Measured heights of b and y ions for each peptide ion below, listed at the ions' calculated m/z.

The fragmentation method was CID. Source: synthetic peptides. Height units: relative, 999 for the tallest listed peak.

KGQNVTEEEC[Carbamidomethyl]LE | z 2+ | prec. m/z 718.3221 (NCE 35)
(261.145; 120) (y2)
(314.182; 10) (b3)
(421.175; 130) (y3)
(428.225; 20) (b4)
(508.238; 30) (b9^2)
(527.294; 380) (b5)
(550.218; 70) (y4)
(588.253; 310) (b10^2)
(628.341; 180) (b6)
(644.796; 999) (b11^2)
(679.260; 130) (y5)
(757.384; 250) (b7)
(808.303; 80) (y6)
(886.427; 230) (b8)
(909.351; 320) (y7)
(1008.419; 30) (y8)
(1015.469; 340) (b9)
(1122.462; 20) (y9)
(1175.500; 390) (b10)
(1288.584; 100) (b11)

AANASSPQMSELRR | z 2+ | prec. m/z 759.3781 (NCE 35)
(257.124; 269) (b3)
(328.162; 307) (b4)
(331.220; 77) (y2)
(415.194; 115) (b5)
(444.304; 577) (y3)
(502.226; 384) (b6)
(508.769; 384) (y8^2)
(552.285; 500) (y9^2)
(573.347; 192) (y4)
(595.801; 307) (y10^2)
(599.278; 77) (b7)
(631.320; 999) (y11^2)
(660.379; 230) (y5)
(672.322; 154) (b13^2)
(688.341; 500) (y12^2)
(723.860; 538) (y13^2)
(727.337; 960) (b8)
(791.419; 115) (y6)
(858.377; 577) (b9)
(919.478; 38) (y7)
(945.409; 77) (b10)
(1016.531; 346) (y8)
(1074.452; 77) (b11)
(1103.563; 115) (y9)
(1190.595; 77) (y10)
(1343.637; 999) (b13)

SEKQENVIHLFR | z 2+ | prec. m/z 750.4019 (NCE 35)
(322.187; 161) (y2)
(345.177; 30) (b3)
(358.664; 10) (b6^2)
(408.198; 10) (b7^2)
(435.271; 272) (y3)
(473.235; 151) (b4)
(514.288; 20) (y8^2)
(572.330; 726) (y4)
(578.317; 61) (y9^2)
(589.812; 20) (b10^2)
(602.278; 101) (b5)
(642.365; 999) (y10^2)
(663.346; 20) (b11^2)
(685.414; 545) (y5)
(706.886; 111) (y11^2)
(716.321; 61) (b6)
(784.483; 172) (y6)
(815.389; 91) (b7)
(898.526; 383) (y7)
(928.473; 242) (b8)
(1027.568; 535) (y8)
(1065.532; 232) (b9)
(1155.627; 545) (y9)
(1178.616; 202) (b10)
(1283.722; 10) (y10)
(1325.685; 141) (b11)